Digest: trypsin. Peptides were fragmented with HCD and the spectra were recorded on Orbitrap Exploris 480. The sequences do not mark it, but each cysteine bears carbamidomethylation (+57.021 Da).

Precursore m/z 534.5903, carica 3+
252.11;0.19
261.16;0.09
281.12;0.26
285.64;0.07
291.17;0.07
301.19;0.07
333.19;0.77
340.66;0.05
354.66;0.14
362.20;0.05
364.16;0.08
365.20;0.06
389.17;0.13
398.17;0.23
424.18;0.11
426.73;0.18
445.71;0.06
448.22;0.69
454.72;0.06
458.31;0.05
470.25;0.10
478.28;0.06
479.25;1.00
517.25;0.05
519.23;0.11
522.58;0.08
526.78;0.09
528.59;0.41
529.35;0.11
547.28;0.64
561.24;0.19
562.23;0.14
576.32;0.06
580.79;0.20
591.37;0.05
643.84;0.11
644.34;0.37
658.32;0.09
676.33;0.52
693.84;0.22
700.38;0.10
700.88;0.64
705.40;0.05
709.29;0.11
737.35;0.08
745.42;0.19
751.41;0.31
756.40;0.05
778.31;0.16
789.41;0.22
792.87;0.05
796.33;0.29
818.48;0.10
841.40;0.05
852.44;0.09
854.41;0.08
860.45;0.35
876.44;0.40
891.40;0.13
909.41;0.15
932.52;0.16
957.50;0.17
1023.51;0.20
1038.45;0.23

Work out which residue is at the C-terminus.
Arginine [R].

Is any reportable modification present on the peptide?
The answer is no.

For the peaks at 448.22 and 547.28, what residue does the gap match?
gap=99.06; residue=valine (V); residue mass=99.07

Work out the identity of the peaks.
y3 +GTR (333.19) | y4 +D (448.22) | y5 +V (547.28) | y6 +E (676.33) | y7 +L (789.41) | y8 +S (876.44) | y9 +F (1023.51) | y10(2+) +H (580.79) | y12(2+) +PE (693.84) | y13(2+) +S (737.35) | y6-H2O (658.32) | b4-H2O (424.18) | b5-H2O (561.24) | b5-NH3 (562.23) | b5-H2O(2+) (281.12) | b6-NH3 (709.29) | b6-H2O(2+) (354.66) | b7-NH3 (796.33) | b7-H2O(2+) (398.17) | b8-NH3 (909.41) | b8-H2O(2+) (454.72) | b9-NH3 (1038.45) | b9-H2O(2+) (519.23) | precursor-H2O(3+) (528.59) | int PEH (364.16)

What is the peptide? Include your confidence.
  QSPEHFSLEVDGTR [confident]
Further peaks fit a co-eluting peptide: HNLLLSMNK, charge 2, m/z 535.29; its peaks: b2 (252.11) | y2 (261.16) | b4 (478.28) | b5 (591.37) | y6 (705.40) | y7 (818.48) | y8 (932.52)